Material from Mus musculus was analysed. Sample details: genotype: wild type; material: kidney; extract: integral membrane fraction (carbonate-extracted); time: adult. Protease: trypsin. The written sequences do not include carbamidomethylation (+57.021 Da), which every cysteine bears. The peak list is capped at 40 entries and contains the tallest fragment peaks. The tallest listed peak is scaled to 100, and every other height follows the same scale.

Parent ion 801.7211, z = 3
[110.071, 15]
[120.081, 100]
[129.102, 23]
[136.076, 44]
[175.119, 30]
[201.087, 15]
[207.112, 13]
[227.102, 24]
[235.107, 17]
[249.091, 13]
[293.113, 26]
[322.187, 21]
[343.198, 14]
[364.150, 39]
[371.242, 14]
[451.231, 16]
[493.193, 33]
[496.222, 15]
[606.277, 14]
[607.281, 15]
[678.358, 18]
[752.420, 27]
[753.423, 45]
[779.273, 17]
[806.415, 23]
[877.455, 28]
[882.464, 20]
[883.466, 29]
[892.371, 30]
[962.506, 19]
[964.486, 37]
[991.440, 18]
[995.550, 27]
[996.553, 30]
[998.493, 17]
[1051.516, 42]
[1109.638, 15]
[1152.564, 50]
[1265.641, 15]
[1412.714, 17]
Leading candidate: M[+15.9949]TTEEGNLVFLTSSAQNIEFR
Posterior probability: 99%
Elemental formula: C103H163N27O37S; Calculated monoisotopic mass: 2402.1424 Da; Bonds covered: 13 of 20; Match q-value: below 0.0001; Residues whose order the peaks leave open: M1-T2, T3-L8, N17-I18
Peak labels:
Imm-F	120.081
y1	175.119
b2	249.091
y2	322.187
y3	451.231
y5	678.358
y6	806.415
y7	877.455
b8	892.371
y8	964.486
b9	991.440
y9	1051.516
y10	1152.564
y11	1265.641
y12	1412.714